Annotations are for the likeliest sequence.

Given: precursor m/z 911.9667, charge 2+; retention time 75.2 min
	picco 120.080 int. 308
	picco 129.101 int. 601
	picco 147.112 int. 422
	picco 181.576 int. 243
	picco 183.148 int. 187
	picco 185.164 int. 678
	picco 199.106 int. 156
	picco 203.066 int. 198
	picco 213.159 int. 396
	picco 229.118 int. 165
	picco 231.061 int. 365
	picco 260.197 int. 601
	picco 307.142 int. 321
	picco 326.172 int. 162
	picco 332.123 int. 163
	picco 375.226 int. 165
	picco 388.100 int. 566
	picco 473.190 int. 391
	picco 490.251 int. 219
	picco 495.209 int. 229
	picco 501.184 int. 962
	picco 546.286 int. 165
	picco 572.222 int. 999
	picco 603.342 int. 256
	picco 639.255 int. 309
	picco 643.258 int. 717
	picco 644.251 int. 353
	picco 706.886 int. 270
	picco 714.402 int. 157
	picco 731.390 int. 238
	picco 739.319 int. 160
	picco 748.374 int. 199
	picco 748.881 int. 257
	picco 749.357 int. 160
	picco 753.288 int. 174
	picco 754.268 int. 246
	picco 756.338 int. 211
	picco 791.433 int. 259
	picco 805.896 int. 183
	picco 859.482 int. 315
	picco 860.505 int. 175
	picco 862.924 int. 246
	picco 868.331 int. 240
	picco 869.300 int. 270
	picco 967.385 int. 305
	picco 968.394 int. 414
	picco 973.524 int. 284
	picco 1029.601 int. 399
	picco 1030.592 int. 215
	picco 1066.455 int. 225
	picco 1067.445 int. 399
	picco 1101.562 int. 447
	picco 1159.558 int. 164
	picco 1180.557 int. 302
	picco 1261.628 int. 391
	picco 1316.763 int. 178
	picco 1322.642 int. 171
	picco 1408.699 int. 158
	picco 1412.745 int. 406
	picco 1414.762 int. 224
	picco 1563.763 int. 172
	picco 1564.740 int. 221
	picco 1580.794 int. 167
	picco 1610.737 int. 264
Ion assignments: 120.080 (immonium F); 129.101 (y1-H2O); 147.112 (y1); 185.164 (a2); 213.159 (b2); 260.197 (y2); 375.226 (y3); 490.251 (y4); 603.342 (y5); 731.390 (y6); 748.374 (y13(2+)); 748.881 (y13(2+) iso1); 805.896 (y14(2+)); 859.482 (y7); 1029.601 (y9); 1261.628 (y11); 1408.699 (y12); 1563.763 (b14)
Assignment: VLDSFCEGLKQLDDLK (prob. 99%)
Modifications: none
Formula: C80H131N19O27S
Matched intensity: 30%
Bonds covered: 12 of 15
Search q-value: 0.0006
Source protein: Hemoglobin fetal subunit beta (P02081)
Residues: 66-81
Neutral mass: 1821.919 Da

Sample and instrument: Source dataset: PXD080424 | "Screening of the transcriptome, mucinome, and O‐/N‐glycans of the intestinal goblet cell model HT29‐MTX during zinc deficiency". The sample under study is from Homo sapiens. Cleaved with trypsin. The mass spectrometer used was Orbitrap Eclipse, with HCD as the fragmentation method.